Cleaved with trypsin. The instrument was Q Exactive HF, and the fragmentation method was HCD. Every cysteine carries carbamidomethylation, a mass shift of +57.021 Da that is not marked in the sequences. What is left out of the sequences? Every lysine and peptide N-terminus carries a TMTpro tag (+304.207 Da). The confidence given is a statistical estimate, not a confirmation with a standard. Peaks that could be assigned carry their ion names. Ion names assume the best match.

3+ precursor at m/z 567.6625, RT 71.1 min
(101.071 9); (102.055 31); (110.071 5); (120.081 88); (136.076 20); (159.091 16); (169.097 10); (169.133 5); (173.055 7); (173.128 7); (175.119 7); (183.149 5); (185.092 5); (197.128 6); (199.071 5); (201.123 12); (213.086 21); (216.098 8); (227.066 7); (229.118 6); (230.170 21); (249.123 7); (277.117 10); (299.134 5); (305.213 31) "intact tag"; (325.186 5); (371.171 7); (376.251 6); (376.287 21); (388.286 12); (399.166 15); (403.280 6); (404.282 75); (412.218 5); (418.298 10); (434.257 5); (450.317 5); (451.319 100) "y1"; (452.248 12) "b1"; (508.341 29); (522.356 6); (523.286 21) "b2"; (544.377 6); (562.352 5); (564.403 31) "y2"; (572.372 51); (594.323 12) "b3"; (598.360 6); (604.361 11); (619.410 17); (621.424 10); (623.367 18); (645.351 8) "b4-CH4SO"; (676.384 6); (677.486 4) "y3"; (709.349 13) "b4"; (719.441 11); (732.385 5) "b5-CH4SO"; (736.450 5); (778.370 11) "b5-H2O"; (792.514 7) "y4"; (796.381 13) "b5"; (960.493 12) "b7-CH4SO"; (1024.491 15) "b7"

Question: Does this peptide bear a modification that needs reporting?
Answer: Yes. To be listed: oxidation on M1.

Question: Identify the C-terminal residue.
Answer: Lysine, symbol K.

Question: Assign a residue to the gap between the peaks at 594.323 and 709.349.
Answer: Difference 115.026, in line with aspartate (D) (residue mass 115.027).

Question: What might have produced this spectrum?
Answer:
1. M(ox)AADSLDLLK, 99%

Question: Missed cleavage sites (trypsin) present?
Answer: None were missed.

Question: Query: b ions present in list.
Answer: b1, b2, b3, b4, b5 and b7.